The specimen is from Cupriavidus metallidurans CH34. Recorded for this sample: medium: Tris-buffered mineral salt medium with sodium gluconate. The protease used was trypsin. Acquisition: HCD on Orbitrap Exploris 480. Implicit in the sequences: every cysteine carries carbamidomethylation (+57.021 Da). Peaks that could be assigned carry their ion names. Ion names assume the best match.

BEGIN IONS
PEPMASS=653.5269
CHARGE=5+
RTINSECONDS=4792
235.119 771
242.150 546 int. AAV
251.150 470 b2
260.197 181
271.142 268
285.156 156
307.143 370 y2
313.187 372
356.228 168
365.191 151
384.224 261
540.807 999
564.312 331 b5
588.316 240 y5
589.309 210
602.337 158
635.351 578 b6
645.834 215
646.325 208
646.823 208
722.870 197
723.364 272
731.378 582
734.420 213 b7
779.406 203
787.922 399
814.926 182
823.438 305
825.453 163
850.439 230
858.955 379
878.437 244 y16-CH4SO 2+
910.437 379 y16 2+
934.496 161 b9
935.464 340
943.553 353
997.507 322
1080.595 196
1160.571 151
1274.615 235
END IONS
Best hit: HLIEAAVEAYPHIPVVM(ox)HQDHGQSPAICK
Reliability: 0.90
Mods: oxidation on M17; From protein: Fructose-1,6-bisphosphate aldolase (cbbA3, Q1LR37); Position in protein: 64-92; Observed mass: 3262.598 Da; Order taken from the database: H1-L2, I3-A5, E8-A9, Y10-I13, P14-S24, P25-I27, C28-K29